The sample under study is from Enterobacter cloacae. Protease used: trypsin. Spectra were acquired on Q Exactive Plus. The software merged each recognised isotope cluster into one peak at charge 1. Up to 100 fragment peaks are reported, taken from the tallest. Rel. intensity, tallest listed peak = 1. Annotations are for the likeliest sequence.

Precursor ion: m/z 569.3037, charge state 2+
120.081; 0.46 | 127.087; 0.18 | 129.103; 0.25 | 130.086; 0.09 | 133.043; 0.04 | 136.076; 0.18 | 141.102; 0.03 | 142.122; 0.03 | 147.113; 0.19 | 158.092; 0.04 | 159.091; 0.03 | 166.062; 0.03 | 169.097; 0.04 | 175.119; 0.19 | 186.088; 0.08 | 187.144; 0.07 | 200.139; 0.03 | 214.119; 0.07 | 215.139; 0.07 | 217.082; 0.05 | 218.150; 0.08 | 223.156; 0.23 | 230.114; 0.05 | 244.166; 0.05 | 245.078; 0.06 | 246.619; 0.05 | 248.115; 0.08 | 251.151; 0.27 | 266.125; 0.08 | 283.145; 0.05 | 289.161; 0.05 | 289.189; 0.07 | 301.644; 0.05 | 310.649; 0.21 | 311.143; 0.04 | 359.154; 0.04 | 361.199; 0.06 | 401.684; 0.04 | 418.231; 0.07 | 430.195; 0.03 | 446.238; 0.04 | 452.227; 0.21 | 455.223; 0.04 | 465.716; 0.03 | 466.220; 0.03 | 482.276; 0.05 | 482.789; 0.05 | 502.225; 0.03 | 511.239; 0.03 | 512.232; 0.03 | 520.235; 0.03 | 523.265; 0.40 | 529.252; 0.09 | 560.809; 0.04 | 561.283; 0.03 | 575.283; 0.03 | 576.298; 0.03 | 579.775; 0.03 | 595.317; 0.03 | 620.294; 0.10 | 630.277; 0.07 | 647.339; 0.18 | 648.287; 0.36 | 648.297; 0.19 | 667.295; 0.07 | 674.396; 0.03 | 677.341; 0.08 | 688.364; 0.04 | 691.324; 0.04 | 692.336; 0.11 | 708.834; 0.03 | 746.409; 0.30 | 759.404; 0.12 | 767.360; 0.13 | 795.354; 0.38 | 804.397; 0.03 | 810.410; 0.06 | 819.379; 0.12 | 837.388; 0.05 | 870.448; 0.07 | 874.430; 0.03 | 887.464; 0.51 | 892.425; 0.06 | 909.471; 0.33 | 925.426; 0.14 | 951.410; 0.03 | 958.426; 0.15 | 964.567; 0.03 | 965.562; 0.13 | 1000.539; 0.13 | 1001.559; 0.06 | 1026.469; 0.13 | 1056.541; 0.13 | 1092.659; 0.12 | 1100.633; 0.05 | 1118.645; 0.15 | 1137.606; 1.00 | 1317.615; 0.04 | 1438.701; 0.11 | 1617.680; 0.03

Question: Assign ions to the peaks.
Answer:
158.092 y1-NH3
175.119 y1
223.156 a2
251.151 b2
361.199 b3-H2O
446.238 y4
575.283 y5
688.364 y6
759.404 y7
804.397 b7-NH3
887.464 y8
1000.539 y9
1137.606 parent

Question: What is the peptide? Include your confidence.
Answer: HLQALEEAAR
Match confidence: 0.99
Other contenders: n/a

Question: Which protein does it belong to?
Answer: tRNA modification GTPase MnmE (mnmE, A0A3R8Z7V4), residues 392 to 401 (not unique: other genes encoding it, 3).